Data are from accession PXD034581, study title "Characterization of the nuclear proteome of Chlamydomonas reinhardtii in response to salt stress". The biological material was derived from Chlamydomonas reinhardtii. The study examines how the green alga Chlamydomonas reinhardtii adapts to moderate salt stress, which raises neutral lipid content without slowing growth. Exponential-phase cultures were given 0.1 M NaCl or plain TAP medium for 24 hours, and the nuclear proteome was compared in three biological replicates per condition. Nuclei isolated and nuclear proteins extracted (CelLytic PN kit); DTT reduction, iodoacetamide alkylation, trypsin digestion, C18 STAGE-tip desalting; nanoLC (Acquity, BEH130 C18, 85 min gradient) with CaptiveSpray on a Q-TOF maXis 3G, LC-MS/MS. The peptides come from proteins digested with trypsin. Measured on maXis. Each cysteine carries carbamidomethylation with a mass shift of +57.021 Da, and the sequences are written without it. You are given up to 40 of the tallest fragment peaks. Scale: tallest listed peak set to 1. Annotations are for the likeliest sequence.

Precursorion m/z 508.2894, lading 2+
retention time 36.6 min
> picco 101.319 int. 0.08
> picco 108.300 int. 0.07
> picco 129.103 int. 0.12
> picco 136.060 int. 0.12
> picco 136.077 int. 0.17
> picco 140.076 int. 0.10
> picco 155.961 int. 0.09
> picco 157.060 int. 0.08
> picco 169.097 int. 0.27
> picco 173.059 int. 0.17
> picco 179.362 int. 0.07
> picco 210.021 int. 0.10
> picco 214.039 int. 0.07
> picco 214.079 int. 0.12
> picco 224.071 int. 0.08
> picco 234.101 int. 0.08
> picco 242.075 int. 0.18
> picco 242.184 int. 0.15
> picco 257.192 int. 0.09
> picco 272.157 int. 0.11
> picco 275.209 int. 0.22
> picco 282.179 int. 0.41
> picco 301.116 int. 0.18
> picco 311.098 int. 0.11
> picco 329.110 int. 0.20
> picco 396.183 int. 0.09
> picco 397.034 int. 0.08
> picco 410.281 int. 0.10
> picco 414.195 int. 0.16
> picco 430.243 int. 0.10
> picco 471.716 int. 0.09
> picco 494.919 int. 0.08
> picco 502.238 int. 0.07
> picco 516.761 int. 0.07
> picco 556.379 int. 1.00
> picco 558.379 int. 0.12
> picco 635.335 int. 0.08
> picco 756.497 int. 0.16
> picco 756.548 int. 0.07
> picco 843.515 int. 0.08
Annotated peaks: {"y2 +KK": 275.209, "y5 +PAI": 556.379, "y7 +SI": 756.497, "y8 +S": 843.515, "y1-H2O": 129.103, "b3-H2O": 242.075, "b4-H2O": 329.110, "internal IPA": 282.179}
Top hit: DGSSIPAIKK (highly likely, 90%)
Chemical formula: C44H78N12O15
Theoretical neutral mass: 1014.5710 Da
Mass error: -6.6 ppm
Share of listed intensity explained: 41%
Cleavages seen: 4 of 9
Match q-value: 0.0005
Protein match: Histone H1 (ch1, Q39576)
Residues: 45-54
Observed mass: 1014.564 Da
Order taken from the database: D1-G2, S4-I5, P6-I8